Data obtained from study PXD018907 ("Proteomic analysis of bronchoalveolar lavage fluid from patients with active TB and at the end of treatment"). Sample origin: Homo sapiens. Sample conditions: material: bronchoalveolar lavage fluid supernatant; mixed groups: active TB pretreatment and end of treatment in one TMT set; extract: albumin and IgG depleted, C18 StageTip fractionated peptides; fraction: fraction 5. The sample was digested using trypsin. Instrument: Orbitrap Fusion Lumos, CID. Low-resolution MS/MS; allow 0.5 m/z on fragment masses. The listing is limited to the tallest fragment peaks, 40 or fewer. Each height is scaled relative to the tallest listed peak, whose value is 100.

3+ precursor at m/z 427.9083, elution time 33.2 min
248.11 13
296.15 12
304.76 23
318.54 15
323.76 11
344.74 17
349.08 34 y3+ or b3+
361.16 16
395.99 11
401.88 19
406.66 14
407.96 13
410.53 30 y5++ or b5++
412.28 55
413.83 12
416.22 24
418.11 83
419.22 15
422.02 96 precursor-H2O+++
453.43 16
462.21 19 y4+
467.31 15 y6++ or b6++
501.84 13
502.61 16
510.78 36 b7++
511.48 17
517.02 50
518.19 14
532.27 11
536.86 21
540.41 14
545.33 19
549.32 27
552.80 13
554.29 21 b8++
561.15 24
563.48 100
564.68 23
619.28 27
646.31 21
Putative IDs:
1) NAYNK[TMT6plex]LSSR (0.95)
Calculated monoisotopic mass: 1280.7040 Da | Mass error: -0.7 ppm | Matched intensity: 24% | Source protein: Integrin beta-2 (ITGB2, P05107) | Position in protein: 358-366 | Precursor neutral mass: 1280.703 Da | Residues the ladder does not order: N1-K5, L6-S7